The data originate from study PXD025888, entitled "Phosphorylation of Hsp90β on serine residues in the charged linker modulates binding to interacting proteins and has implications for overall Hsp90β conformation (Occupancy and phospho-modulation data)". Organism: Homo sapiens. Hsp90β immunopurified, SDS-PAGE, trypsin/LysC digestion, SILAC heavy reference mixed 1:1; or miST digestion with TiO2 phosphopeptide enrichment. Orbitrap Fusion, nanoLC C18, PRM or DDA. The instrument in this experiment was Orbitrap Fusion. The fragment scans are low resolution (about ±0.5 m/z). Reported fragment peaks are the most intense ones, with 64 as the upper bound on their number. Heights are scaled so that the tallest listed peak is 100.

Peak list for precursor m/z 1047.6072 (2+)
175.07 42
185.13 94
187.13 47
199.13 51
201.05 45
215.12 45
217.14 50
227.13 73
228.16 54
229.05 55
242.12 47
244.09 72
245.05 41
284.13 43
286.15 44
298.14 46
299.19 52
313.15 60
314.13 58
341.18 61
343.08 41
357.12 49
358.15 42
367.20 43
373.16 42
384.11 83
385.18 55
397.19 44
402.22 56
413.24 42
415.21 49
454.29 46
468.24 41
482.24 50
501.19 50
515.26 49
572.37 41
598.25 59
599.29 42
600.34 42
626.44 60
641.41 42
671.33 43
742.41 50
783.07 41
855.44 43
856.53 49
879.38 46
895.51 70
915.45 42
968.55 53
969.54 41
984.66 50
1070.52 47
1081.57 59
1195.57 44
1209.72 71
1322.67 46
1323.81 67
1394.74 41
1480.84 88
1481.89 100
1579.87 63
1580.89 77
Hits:
- NESAIVSAIQILLTLLETR[Label:13C(6)15N(4)] (confidence 0.99)
Calculated mass: 2093.1971 Da | Error: +1.3 ppm | Share of listed intensity explained: 35% | Backbone bonds with an ion: 14 of 18 | Protein match: Serine/threonine-protein phosphatase 6 regulatory subunit 3 (PPP6R3, Q5H9R7) | Position in protein: 261-279 | Organism: Homo sapiens | Observed mass: 2093.200 Da | Stretches of unproven order: N1-E2, S3-A4, S7-A8
Ion assignments: y1 (185.13), b2 (244.09), y2 (286.15), b4-H2O (384.11), b4 (402.22), y3 (415.21), b5 (515.26), y5 (641.41), y6 (742.41), y7 (855.44), y8 (968.55), y8 M+1 (969.54), y9 (1081.57), y10 (1209.72), y11 (1322.67), y13 (1480.84), y13 M+1 (1481.89), y14 (1579.87), y14 M+1 (1580.89)